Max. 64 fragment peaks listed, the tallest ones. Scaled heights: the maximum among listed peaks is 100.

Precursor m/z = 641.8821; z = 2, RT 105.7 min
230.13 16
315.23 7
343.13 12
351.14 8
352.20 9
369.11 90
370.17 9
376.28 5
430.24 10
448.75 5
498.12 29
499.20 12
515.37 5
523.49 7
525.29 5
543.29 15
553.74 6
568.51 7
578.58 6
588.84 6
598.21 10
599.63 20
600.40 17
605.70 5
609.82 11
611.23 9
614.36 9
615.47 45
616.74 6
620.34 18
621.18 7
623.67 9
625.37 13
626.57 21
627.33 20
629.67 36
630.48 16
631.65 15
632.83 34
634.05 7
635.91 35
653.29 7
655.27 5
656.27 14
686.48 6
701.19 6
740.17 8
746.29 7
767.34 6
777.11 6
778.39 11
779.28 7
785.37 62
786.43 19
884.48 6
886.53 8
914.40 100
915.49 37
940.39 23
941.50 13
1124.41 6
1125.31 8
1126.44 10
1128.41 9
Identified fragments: {"315.23": "a(1)", "343.13": "b(1)", "351.14": "y(3)-H2O", "369.11": "y(3)", "370.17": "y(3)+i", "430.24": "b(2)", "498.12": "y(4)", "499.20": "y(4)+i", "515.37": "a(3)", "525.29": "b(3)-H2O", "543.29": "b(3)", "632.83": "precursor-H2O²⁺", "656.27": "b(4)", "740.17": "y(6)", "767.34": "b(5)-H2O", "785.37": "b(5)", "786.43": "b(5)+i", "886.53": "a(6)", "914.40": "b(6)", "915.49": "b(6)+i", "940.39": "y(8)", "941.50": "y(8)+i"}
Peptide call: (tmt)-ISILEEPPR (confidence 99%)
Formula: C55[13C]4H100N13[15N]O17
Calculated monoisotopic mass: 1281.7495 Da
Precursor error: +0.1 ppm
Backbone bonds with an ion: 6 of 8
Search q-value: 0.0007
Species: Mus musculus
Precursor neutral mass: 1281.750 Da

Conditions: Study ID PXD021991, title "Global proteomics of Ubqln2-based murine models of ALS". Species in the dataset: Homo sapiens and Mus musculus. Experimental condition: material: hippocampus; tmt channels: Ubqln2 knockout and wild type littermates mixed; method: TMT10-plex SPS-MS3, Orbitrap Fusion; fraction: 7. Proteolytic enzyme: trypsin. Peptides were fragmented with CID. Fragment tolerance: 0.5 m/z.